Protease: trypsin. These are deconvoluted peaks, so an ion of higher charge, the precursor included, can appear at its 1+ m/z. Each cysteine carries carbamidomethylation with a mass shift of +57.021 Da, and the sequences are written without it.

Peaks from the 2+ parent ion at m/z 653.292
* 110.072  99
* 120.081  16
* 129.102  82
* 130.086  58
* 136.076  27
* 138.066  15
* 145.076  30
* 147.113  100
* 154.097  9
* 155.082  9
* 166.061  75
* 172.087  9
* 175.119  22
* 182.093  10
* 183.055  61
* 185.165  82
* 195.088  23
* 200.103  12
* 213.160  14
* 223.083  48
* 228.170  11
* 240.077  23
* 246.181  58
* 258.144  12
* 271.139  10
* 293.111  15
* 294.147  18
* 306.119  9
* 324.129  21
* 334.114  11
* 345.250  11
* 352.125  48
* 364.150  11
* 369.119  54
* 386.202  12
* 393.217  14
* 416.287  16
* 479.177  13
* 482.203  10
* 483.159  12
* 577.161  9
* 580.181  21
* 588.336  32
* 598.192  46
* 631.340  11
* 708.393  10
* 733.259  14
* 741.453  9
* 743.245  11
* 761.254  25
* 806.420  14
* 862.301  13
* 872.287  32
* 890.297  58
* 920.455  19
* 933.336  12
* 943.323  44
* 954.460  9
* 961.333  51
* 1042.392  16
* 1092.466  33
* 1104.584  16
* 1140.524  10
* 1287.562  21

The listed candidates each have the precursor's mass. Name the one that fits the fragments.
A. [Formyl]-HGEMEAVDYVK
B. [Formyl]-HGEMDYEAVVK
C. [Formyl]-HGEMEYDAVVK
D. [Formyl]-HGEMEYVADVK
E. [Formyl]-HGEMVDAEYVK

B fits best. How many b and y ions does each candidate match? 8 for A, 14 for B, 12 for C, 8 for D and 8 for E.

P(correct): 90%
Labelled peaks: 110.07 immonium H, 129.10 y(1)-H2O, 130.09 y(1)-NH3, 136.08 immonium Y, 138.07 a(1), 147.11 y(1), 166.06 b(1), 195.09 a(2), 223.08 b(2), 228.17 y(2)-H2O, 246.18 y(2), 293.11 int. YE, 324.13 a(3), 334.11 b(3)-H2O, 345.25 y(3), 352.13 b(3), 364.15 int. YEA, 416.29 y(4), 479.18 int. DYEA, 580.18 b(5)-H2O, 598.19 b(5), 708.39 y(6), 733.26 a(6), 743.25 b(6)-H2O, 761.25 b(6), 862.30 a(7), 872.29 b(7)-H2O, 890.30 b(7), 933.34 a(8), 943.32 b(8)-H2O, 954.46 y(8), 961.33 b(8), 1042.39 b(9)-H2O, 1140.52 y(10)